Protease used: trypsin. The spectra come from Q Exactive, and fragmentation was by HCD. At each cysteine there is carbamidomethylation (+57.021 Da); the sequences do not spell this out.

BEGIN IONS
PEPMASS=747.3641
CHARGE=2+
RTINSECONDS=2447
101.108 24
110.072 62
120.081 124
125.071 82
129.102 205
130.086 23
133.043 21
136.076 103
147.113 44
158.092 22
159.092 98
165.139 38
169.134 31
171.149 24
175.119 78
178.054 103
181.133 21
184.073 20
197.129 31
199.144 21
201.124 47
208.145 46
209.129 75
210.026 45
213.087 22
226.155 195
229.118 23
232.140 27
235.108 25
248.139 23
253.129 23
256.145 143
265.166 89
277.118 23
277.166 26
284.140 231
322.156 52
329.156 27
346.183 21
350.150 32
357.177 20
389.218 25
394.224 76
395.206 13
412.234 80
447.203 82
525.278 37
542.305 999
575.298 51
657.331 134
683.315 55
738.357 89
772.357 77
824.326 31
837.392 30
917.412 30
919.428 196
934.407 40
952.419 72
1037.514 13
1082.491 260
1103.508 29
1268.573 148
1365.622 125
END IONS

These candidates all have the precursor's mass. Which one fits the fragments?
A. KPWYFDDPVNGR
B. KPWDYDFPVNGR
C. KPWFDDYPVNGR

Best fit: A
Count the b and y ions that match: 16 for A, 11 for B and 11 for C.

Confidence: almost certain, 99%
Peak identities: 101.108 (a1), 120.081 (Imm-F), 136.076 (Imm-Y), 158.092 (y1-NH3), 159.092 (Imm-W), 169.134 (internal-PV-CO), 175.119 (y1), 197.129 (internal-PV), 208.145 (b2-H2O), 209.129 (b2-NH3), 213.087 (internal-DP), 226.155 (b2), 232.140 (y2), 256.145 (internal-PW-CO), 284.140 (internal-PW), 322.156 (internal-WY-CO), 329.156 (y3-NH3), 346.183 (y3), 350.150 (internal-WY), 394.224 (b3-H2O), 395.206 (b3-NH3), 412.234 (b3), 447.203 (internal-PWY), 525.278 (y5-NH3), 542.305 (y5), 575.298 (b4), 657.331 (y6), 683.315 (y11++), 738.357 (prec-H2O++), 772.357 (y7), 824.326 (internal-PWYFDD), 837.392 (b6), 919.428 (y8), 934.407 (b7-H2O), 952.419 (b7), 1082.491 (y9), 1268.573 (y10), 1365.622 (y11)